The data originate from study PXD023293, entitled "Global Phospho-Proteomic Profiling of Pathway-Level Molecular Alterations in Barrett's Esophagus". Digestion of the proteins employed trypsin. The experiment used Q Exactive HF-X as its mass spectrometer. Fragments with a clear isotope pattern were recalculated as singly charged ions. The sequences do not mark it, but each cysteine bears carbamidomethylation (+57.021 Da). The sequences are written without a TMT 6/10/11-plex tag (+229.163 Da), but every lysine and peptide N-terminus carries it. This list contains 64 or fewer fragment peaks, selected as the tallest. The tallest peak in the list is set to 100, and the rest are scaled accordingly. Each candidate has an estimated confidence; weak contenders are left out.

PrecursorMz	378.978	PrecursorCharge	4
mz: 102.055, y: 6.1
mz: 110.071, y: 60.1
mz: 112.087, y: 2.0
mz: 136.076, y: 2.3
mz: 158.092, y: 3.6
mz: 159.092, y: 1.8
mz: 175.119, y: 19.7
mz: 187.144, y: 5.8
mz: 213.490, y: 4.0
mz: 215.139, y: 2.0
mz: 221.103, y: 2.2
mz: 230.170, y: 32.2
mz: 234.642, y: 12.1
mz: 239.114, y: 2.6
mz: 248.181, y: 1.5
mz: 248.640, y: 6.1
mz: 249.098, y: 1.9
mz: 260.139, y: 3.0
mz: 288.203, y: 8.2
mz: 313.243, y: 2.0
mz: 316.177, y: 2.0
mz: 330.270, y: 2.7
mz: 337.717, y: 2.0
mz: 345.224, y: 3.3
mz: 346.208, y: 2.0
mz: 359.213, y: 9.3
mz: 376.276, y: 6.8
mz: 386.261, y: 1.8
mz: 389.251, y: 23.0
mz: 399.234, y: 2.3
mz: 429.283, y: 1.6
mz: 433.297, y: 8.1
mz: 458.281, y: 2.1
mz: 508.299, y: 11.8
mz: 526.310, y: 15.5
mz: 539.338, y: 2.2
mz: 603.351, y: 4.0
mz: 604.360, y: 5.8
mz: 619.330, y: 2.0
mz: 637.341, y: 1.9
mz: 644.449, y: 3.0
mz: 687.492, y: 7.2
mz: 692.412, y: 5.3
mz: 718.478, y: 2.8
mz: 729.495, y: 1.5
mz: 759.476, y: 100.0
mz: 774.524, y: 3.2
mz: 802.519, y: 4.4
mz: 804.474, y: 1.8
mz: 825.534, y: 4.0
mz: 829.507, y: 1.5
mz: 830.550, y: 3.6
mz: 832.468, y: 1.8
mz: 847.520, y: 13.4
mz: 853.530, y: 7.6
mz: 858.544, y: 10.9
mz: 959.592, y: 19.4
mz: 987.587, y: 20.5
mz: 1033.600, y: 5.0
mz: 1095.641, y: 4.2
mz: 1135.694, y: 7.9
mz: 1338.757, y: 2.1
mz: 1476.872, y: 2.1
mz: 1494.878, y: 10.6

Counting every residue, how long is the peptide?
Residues: 9.

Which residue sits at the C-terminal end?
Arginine, symbol R.

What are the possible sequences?
1) KGDVEHTIR: high, 99%

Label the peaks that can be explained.
Imm-E = 102.06 | Imm-H = 110.07 | Imm-R-NH3 = 112.09 | y(1)-NH3 = 158.09 | y(1) = 175.12 | internal TI-CO = 187.14 | internal TI = 215.14 | internal HT-H2O = 221.10 | intact tag = 230.17 | internal HT = 239.11 | y(2) = 288.20 | y(3) = 389.25 | y(4)-H2O = 508.30 | y(4) = 526.31 | y(5)-H2O = 637.34 | b(2) = 644.45 | b(3) = 759.48 | a(4) = 830.55 | b(4) = 858.54 | a(5) = 959.59 | b(5) = 987.59

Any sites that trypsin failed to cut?
Missed cleavage count: 1; located after K1.